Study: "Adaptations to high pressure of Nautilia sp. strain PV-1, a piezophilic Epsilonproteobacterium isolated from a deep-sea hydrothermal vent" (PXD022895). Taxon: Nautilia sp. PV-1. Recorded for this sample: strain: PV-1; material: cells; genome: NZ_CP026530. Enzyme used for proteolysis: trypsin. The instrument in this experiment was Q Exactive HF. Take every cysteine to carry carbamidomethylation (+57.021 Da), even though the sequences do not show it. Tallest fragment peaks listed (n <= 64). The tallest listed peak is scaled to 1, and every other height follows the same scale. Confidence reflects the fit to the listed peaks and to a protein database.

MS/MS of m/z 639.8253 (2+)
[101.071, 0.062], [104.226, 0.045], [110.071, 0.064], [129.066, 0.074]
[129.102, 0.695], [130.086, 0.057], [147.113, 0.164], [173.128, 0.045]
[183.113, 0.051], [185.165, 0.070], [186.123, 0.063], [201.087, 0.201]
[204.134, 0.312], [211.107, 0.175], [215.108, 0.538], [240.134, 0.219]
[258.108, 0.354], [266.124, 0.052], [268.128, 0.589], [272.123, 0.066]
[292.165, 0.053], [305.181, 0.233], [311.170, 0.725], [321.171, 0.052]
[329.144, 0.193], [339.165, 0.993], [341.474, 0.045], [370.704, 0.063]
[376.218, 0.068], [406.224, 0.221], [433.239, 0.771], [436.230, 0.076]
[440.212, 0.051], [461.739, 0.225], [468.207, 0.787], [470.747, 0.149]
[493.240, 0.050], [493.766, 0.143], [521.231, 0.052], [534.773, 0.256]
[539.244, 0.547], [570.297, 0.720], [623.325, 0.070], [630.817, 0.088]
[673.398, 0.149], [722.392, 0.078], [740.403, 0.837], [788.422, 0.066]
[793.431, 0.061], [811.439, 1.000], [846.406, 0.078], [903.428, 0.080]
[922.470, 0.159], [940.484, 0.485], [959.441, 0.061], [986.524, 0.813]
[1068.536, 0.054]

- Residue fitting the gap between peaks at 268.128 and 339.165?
  The observed gap, 71.037, agrees with the residue mass of alanine (A), 71.037.

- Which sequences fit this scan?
  [Gln->pyro-Glu]-QVGAEAVAHGATGK [high, 99%]

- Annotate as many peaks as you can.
  101.071 (Imm-Q); 110.071 (Imm-H); 129.066 (internal-GA); 129.102 (y1-H2O); 130.086 (y1-NH3); 147.113 (y1); 183.113 (a2); 186.123 (y2-H2O); 201.087 (internal-AE); 204.134 (y2); 211.107 (b2); 240.134 (a3); 258.108 (internal-GAE); 266.124 (internal-AHG); 268.128 (b3); 272.123 (internal-AEA); 305.181 (y3); 311.170 (a4); 321.171 (y7^2+); 329.144 (internal-GAEA); 339.165 (b4); 370.704 (y8^2+); 376.218 (y4); 406.224 (y9^2+); 433.239 (y5); 440.212 (a5); 461.739 (y10-H2O^2+); 468.207 (b5); 470.747 (y10^2+); 521.231 (b6-H2O); 534.773 (y12^2+); 539.244 (b6); 570.297 (y6); 623.325 (y7-H2O); 630.817 (parent-H2O^2+); 722.392 (y8-H2O); 740.403 (y8); 793.431 (y9-H2O); 811.439 (y9); 846.406 (b9); 903.428 (b10); 922.470 (y10-H2O); 940.484 (y10); 1068.536 (y12)

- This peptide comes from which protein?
  Argininosuccinate synthase (argG, B9LA09, Nautilia profundicola), residues 107 to 120.

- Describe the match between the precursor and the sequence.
  Calculated m/z: 639.8255; error: -0.3 ppm.

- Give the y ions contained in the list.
  y1, y2, y3, y4, y5, y6, y7, y8, y9, y10 and y12.